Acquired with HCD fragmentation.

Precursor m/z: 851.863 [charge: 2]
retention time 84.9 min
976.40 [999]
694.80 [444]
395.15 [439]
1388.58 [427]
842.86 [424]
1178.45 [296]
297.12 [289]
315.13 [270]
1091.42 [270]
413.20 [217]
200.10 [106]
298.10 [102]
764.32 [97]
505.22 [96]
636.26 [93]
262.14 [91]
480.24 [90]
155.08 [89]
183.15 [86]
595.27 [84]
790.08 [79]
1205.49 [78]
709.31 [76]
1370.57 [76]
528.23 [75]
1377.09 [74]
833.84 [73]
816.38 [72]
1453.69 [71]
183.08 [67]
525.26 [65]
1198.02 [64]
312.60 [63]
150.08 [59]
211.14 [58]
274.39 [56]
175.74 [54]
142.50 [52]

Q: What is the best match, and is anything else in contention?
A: {"QADPLSDPDQMNEDK": "99%"}

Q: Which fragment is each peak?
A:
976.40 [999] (y8)
694.80 [444] (y12^2)
395.15 [439] (b4-NH3)
1388.58 [427] (y12)
842.86 [424] (precursor-H2O^2)
1178.45 [296] (y10)
297.12 [289] (b3-H2O)
315.13 [270] (b3)
1091.42 [270] (y9)
413.20 [217] (internal-DPLS)
200.10 [106] (b2)
298.10 [102] (b3-NH3)
764.32 [97] (y6)
505.22 [96] (y4)
636.26 [93] (y5)
262.14 [91] (y2)
480.24 [90] (n/a)
155.08 [89] (n/a)
183.15 [86] (internal-PL-CO)
595.27 [84] (b6-NH3)
790.08 [79] (n/a)
1205.49 [78] (n/a)
709.31 [76] (b7-H2O)
1370.57 [76] (y12-H2O)
528.23 [75] (n/a)
1377.09 [74] (n/a)
833.84 [73] (n/a)
816.38 [72] (n/a)
1453.69 [71] (n/a)
183.08 [67] (b2-NH3)
525.26 [65] (b5)
1198.02 [64] (n/a)
312.60 [63] (n/a)
150.08 [59] (n/a)
211.14 [58] (internal-PL)
274.39 [56] (n/a)
175.74 [54] (n/a)
142.50 [52] (n/a)